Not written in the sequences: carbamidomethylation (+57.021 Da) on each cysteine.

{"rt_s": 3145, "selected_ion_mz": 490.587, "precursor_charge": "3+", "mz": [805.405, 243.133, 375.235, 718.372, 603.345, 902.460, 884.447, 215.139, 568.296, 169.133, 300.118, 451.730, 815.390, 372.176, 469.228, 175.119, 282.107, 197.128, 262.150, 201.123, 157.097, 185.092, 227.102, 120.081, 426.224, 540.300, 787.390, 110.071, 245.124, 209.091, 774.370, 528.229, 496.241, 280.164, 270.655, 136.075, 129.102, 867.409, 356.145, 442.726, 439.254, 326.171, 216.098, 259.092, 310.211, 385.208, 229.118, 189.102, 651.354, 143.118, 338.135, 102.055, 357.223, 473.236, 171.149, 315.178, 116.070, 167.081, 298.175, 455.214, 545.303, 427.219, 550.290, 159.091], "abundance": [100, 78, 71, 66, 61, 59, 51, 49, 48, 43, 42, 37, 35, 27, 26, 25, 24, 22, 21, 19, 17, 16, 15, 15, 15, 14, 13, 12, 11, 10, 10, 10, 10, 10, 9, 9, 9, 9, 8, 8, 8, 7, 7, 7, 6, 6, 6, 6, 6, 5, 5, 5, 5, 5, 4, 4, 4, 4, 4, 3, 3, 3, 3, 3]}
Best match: LEEPVPSDIDISR - 99%
Backbone bonds with an ion: 10 of 12 | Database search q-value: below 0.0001 | Source protein: C-1-tetrahydrofolate synthase, cytoplasmic (SMACR_06300, A0A8S9A023) | Residues: 515-527 | Stretches of unproven order: L1-E2, I9-D10
Fragment matches: immonium E = 102.06, internal PS-CO = 157.10, internal PS-H2O = 167.08, internal PV-CO = 169.13, y1 = 175.12, internal PS = 185.09, internal PV = 197.13, internal IS = 201.12, internal EP-H2O = 209.09, a2 = 215.14, internal EP = 227.10, internal DI = 229.12, b2 = 243.13, y2-NH3 = 245.12, internal EE = 259.09, y2 = 262.15, internal PSD-H2O = 282.11, internal PSD = 300.12, internal EPV = 326.17, internal EEP-H2O = 338.14, internal EEP = 356.15, y3-H2O = 357.22, b3 = 372.18, y3 = 375.24, y8-H2O++ = 442.73, y8++ = 451.73, internal EEPV = 455.21, b4 = 469.23, y4-NH3 = 473.24, internal PVPSD = 496.24, internal PSDID = 528.23, a5 = 540.30, b5-H2O = 550.29, b5 = 568.30, y5 = 603.35, y6 = 718.37, y7-H2O = 787.39, y7 = 805.41, b8 = 867.41, y8-H2O = 884.45, y8 = 902.46

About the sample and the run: The sample comes from Sordaria macrospora. For digestion, trypsin was used.